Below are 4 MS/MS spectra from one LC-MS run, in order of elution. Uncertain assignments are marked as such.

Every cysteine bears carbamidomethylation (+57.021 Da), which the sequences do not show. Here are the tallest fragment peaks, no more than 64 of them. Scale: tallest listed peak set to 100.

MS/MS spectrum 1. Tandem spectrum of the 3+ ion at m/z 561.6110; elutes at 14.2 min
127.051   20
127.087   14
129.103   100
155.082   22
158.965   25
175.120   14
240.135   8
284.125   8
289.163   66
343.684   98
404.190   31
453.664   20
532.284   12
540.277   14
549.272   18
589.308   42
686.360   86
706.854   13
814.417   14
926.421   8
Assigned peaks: 175.120 y1 +R, 289.163 y3 +GG, 404.190 y4 +D, 532.284 y5 +K, 589.308 y6 +G, 686.360 y7 +P, 343.684 y7(2+), 814.417 y9 +GA, 549.272 y12(2+) +GPE, 926.421 b10, 127.087 internal GP-CO, 155.082 internal GP, 284.125 internal GPE
Peptide candidates:
1) GDVGEKGPEGAPGKDGGR (confidence 99%)
Monoisotopic mass: 1681.8020 Da
Precursor mass error: +5.5 ppm

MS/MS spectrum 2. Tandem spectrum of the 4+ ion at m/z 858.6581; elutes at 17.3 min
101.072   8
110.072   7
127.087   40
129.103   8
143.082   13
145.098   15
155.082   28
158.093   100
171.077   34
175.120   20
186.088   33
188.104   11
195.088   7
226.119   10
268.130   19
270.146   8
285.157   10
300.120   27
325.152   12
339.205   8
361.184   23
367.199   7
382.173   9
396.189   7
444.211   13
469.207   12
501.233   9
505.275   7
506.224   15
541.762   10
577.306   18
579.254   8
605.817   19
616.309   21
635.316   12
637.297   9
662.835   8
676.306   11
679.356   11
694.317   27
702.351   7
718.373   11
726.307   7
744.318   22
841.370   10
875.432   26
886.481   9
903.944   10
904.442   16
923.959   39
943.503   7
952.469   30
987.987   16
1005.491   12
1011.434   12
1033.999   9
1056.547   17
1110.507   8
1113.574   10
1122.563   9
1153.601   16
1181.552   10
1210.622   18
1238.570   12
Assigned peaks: nothing assigned
Peptide candidates: unassigned

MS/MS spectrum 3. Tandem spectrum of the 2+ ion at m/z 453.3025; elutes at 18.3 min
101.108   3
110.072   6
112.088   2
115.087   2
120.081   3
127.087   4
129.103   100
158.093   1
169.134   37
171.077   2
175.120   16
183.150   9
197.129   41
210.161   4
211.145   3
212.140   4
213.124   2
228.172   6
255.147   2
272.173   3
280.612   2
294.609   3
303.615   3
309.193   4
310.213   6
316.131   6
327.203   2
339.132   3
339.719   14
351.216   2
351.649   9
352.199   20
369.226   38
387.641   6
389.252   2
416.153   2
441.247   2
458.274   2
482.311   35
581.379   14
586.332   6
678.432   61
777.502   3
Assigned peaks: 175.120 y1 +R, 272.173 y2 +P, 369.226 y3 +P, 482.311 y4 +I, 581.379 y5 +V, 678.432 y6 +P, 339.719 y6(2+), 777.502 y7 +V, 389.252 y7(2+), 228.172 b2 +KV, 158.093 y1-NH3, 255.147 y2-NH3, 351.216 y3-H2O, 352.199 y3-NH3, 210.161 b2-H2O, 211.145 b2-NH3, 101.108 a1, 169.134 internal VP-CO, 197.129 internal VP, 310.213 internal PVI, 112.088 Imm-R-NH3
Peptide candidates:
1) KVPVIPPR (confidence 99%)
Monoisotopic mass: 904.5858 Da
Precursor mass error: +5.1 ppm

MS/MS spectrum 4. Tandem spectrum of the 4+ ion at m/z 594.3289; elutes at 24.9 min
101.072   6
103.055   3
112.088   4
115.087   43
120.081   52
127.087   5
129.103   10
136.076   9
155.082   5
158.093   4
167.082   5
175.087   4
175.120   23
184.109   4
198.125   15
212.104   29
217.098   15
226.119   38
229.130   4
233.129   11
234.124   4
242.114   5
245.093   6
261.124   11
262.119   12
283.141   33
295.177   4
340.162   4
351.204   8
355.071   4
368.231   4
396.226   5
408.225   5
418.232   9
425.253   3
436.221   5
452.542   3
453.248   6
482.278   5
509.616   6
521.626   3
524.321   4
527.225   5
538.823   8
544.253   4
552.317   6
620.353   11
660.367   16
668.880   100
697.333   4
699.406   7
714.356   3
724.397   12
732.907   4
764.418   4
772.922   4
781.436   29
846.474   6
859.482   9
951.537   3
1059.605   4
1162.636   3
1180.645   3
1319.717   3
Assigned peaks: 175.120 y1 +R, 425.253 y6(2+), 482.278 y7(2+) +N, 538.823 y8(2+) +L, 620.353 y9(2+) +Y, 668.880 y10(2+) +P, 732.907 y11(2+) +Q, 781.436 y12(2+) +P, 859.482 y14(2+) +GV, 951.537 y16(2+) +AI, 262.119 b2 +FN, 544.253 b5 +PNA, 714.356 b7 +IG, 158.093 y1-NH3, 1059.605 y8-NH3, 1319.717 y10-NH3, 660.367 y10-NH3(2+), 724.397 y11-NH3(2+), 772.922 y12-NH3(2+), 245.093 b2-NH3, 527.225 b5-NH3, 697.333 b7-NH3, 234.124 a2, 184.109 internal NP-CO, 198.125 internal PQ-CO, 212.104 internal NP, 226.119 internal PQ, 233.129 internal PY-CO, 261.124 internal PY, 283.141 internal PNA, 396.226 internal PNAI, 453.248 internal PNAIG, 552.317 internal PNAIGV, 101.072 Imm-Q, 112.088 Imm-R-NH3, 120.081 Imm-F, 136.076 Imm-Y
Peptide candidates:
1) FNPNAIGVPQPYLNKLNYRR (confidence 99%)
Monoisotopic mass: 2373.2706 Da
Precursor mass error: +6.7 ppm
Probable co-eluting peptide: GPSVFPLAPSSK (2+), giving 155.082 b2, 242.114 b3, 418.232 y4, 699.406 y7, 846.474 y8

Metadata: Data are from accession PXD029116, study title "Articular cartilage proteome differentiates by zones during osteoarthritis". Species of origin: Homo sapiens. Sample conditions: material: articular cartilage; extract: superficial zone. Proteolytic enzyme: trypsin. Measured on Q Exactive.